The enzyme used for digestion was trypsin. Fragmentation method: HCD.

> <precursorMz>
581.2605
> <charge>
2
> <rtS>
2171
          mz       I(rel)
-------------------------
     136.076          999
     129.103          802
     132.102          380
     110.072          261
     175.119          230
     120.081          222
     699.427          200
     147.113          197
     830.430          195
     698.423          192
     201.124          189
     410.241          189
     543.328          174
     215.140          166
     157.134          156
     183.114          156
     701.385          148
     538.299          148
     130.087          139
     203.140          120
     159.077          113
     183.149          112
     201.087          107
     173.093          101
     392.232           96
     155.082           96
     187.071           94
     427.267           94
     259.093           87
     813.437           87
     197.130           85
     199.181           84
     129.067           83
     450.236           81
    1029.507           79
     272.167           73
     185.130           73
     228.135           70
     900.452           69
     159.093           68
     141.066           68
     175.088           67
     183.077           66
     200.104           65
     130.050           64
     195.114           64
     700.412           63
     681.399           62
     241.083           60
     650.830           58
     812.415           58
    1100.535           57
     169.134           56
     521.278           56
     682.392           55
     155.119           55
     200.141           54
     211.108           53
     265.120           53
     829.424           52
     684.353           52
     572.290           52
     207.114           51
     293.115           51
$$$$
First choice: ADELM(+15.99)EFYK - very likely, 90%
Modifications: oxidation on M5; Formula: C52H76N10O18S; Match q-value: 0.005; Residues whose order the peaks leave open: A1-D2, E3-Y8
Ions assigned: {"Imm-F": 120.081, "y1-H2O": 129.103, "y1-NH3": 130.087, "Imm-Y": 136.076, "y1": 147.113, "a2": 159.077, "b2": 187.071}